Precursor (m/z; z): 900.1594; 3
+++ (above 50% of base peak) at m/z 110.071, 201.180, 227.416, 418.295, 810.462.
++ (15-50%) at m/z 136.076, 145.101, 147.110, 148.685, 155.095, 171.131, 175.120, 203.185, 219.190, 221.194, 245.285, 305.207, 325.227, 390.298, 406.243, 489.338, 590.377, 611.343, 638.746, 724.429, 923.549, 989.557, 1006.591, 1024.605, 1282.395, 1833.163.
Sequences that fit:
#1 (+304.21)-LATYGITVAELTGDHQLC(+57.02)K(+304.21) (very high, 99%)
Elemental formula: C105[13C]14H196N30[15N]2O36S
Calculated mass: 2697.4621 Da
Share of listed intensity explained: 53%
Backbone bonds with an ion: 9 of 18
Order taken from the database: Y4-G5, V8-D14, H15-Q16, C18-K19
Identified fragments:
  418.295 b1
  110.071 H immonium
  810.462 b5
  724.429 y3
  489.338 b2
  923.549 b6
  611.343 y2
  136.076 Y immonium
  1024.605 b7
  989.557 y5
  1006.591 b7-18
  590.377 b3
  390.298 a1

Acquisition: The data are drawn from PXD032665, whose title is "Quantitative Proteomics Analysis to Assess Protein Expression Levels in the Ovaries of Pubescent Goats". Sample origin: Capra hircus. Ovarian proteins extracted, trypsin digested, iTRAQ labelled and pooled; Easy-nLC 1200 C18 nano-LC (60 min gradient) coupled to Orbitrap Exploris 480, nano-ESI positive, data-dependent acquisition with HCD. Recorded for this sample: strain: Anhui white goat; material: ovary; itraq mix: prepubertal and pubertal ovaries. Peptides were generated by digestion with trypsin.